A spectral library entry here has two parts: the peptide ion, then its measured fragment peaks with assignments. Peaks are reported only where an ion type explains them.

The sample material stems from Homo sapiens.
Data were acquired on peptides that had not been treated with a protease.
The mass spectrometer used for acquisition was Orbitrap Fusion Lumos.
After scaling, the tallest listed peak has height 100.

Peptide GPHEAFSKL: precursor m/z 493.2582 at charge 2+
(110.0710 : 6) immonium H
(127.0860 : 8) a2+
(132.1016 : 3) y1+
(155.0808 : 5) b2+
(260.1963 : 6) y2+
(274.1295 : 6) b3-H2O+
(292.1396 : 8) b3+
(347.2272 : 4) y3+
(416.2201 : 28) y7++
(418.7050 : 4) b8-H2O++
(421.1819 : 7) b4+
(427.7102 : 5) b8++
(464.7471 : 4) y8++
(484.2520 : 5) p-H2O++
(565.3311 : 4) y5+
(611.2877 : 4) a6+
(639.2888 : 12) b6+
(694.3729 : 9) y6+
(708.3099 : 7) b7-H2O+
(726.3209 : 27) b7+
(831.4343 : 8) y7+
(854.4122 : 6) b8+
(985.5007 : 100) p+
Conf.: 0.99

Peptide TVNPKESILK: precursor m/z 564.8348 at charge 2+
(129.1021 : 3) y1-H2O+
(130.0862 : 1) y1-NH3+
(147.1126 : 3) y1+
(173.1283 : 11) a2+
(201.1231 : 7) b2+
(260.1962 : 2) y2+
(315.1655 : 3) b3+
(460.3125 : 1) y4+
(555.3129 : 2) int PKESI
(589.3552 : 1) y5+
(668.3975 : 3) int PKESIL
(669.3508 : 2) b6+
(717.4493 : 2) y6+
(756.3867 : 2) b7+
(814.5022 : 24) y7+
(851.4597 : 2) b8-H2O+
(869.4722 : 4) b8+
(911.5190 : 8) y8-NH3+
(928.5449 : 42) y8+
(982.5573 : 3) b9+
(1027.6112 : 3) y9+
(1128.6578 : 100) p+
Conf.: 0.99

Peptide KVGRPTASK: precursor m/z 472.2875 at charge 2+
(129.1021 : 7) y1-H2O+
(147.1125 : 2) y1+
(234.1441 : 1) y2+
(463.2817 : 4) p-H2O++
(698.3929 : 1) y7-H2O+
(710.4298 : 2) b7+
(716.4038 : 14) y7+
(769.4658 : 2) a8+
(779.4504 : 1) b8-H2O+
(780.4417 : 2) b8-NH3+
(797.4613 : 3) b8+
(815.4719 : 21) y8+
(943.5655 : 100) p+
Conf.: 0.99

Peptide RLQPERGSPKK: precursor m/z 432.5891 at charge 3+
(129.1022 : 11) y1-H2O+
(130.0862 : 7) y1-NH3+
(147.1127 : 8) y1+
(226.1548 : 4) int PK
(398.2504 : 3) b3+
(454.2414 : 1) b8-NH3++
(624.3467 : 1) b5+
(780.4473 : 2) b6+
(837.4681 : 1) b7+
(896.5040 : 7) a8+
(907.4739 : 3) b8-NH3+
(924.4993 : 22) b8+
(1021.5526 : 5) b9+
(1132.6211 : 11) b10-NH3+
(1149.6472 : 100) b10+
(1295.7511 : 99) p+
Conf.: 0.99

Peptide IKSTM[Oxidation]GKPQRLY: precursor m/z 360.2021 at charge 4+
(136.0756 : 3) immonium Y
(161.0915 : 2) int ST-CO
(182.0804 : 2) y1+
(186.1233 : 7) int GK
(189.0864 : 3) int ST
(198.1230 : 1) int PQ-CO
(205.0632 : 1) int M[Oxidation]G
(216.1341 : 1) int KS
(226.1181 : 1) int PQ
(249.0886 : 1) int TM[Oxidation]
(333.1578 : 2) int M[Oxidation]GK
(382.2161 : 3) int PQR
(431.2513 : 2) y7++
(451.2656 : 3) y3+
(495.3027 : 1) int PQRL
(555.2946 : 3) y9++
(562.2991 : 1) y4-NH3+
(579.3248 : 7) y4+
(676.3764 : 100) y5+
(804.4748 : 2) y6+
(861.4926 : 12) y7+
(944.5303 : 4) y8-CH4SO+
(1008.5244 : 10) y8+
(1045.5767 : 5) y9-CH4SO+
(1132.6079 : 26) y10-CH4SO+
(1196.6067 : 16) y10+
(1260.6990 : 6) y11-CH4SO+
(1307.6737 : 12) y11-NH3+
(1324.6958 : 10) y11+
Conf.: 0.99

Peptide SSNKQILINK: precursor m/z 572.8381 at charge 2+
(129.1021 : 11) y1-H2O+
(130.0861 : 1) y1-NH3+
(147.1126 : 3) y1+
(243.1446 : 2) y2-H2O+
(244.1286 : 2) y2-NH3+
(261.1552 : 10) y2+
(374.2390 : 4) y3+
(417.2084 : 2) b4+
(487.3229 : 4) y4+
(545.2675 : 3) b5+
(600.4077 : 3) y5+
(641.3246 : 1) b6-NH3+
(658.3501 : 6) b6+
(711.4412 : 2) y6-NH3+
(728.4660 : 6) y6+
(754.4083 : 1) b7-NH3+
(771.4344 : 9) b7+
(856.5629 : 5) y7+
(867.4912 : 2) b8-NH3+
(884.5189 : 7) b8+
(953.5751 : 2) y8-NH3+
(970.6022 : 8) y8+
(998.5631 : 1) b9+
(1040.6119 : 1) y9-NH3+
(1057.6342 : 3) y9+
(1144.6665 : 100) p+
Conf.: 0.99